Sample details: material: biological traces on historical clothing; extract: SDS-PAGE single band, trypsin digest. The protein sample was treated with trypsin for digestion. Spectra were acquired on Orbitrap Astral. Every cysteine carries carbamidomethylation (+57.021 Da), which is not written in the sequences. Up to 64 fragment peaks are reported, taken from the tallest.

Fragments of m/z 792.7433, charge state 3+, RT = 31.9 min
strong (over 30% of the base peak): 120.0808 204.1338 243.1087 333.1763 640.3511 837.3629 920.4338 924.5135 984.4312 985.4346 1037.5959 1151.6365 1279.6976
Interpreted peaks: 120.0808 (imm F), 204.1338 (y2), 243.1087 (NQ internal), 333.1763 (y3), 640.3511 (b11++), 837.3629 (y7), 920.4338 (y8-CH4SO), 924.5135 (b8), 984.4312 (y8), 985.4346 (y8 isotope), 1037.5959 (b9), 1151.6365 (b10), 1279.6976 (b11)
Candidate peptides:
#1 VTLRPIEDINQIFDEM[Oxidation]LEGK (90%)
Molecular formula: C104H170N26O35S
Calculated mass: 2375.2043 Da
Mass error: +1.6 ppm
Share of listed intensity explained: 100%
Backbone bonds with an ion: 8 of 19
Measured neutral mass: 2375.208 Da
Residues the ladder does not order: V1-D8, D14-L17, G19-K20